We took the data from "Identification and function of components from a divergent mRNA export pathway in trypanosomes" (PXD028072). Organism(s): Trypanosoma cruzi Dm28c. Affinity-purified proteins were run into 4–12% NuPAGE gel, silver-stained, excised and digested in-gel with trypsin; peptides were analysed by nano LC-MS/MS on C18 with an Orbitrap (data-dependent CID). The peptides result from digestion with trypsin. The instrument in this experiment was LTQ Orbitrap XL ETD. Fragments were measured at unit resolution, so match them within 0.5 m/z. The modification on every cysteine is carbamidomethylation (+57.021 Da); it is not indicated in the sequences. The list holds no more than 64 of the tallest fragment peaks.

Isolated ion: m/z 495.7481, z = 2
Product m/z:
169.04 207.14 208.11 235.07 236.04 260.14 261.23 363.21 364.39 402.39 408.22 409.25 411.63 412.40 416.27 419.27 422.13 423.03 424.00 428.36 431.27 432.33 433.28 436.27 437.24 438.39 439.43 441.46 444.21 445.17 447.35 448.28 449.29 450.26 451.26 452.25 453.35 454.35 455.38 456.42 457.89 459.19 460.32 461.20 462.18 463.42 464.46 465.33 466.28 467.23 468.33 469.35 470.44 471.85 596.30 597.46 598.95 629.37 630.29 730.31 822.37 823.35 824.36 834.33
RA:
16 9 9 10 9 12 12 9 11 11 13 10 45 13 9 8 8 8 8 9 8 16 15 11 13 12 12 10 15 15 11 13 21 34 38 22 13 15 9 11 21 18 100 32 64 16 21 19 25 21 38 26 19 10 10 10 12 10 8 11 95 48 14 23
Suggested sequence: APPEASGFSK, high, 99%
Theoretical neutral mass: 989.4818 Da
Share of listed intensity explained: 29%
Bond coverage: 4 of 9
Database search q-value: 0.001
Protein: Uncharacterized protein (Tc00.1047053511385.100, Q4DKG7)
Organism: Trypanosoma cruzi
Identified fragments: 169.04 b2 | 363.21 y3-H2O or y7++ | 411.63 y8++ | 448.28 b5-H2O | 460.32 y9++ | 466.28 b5 | 596.30 y6 | 822.37 y8 | 823.35 y8 iso1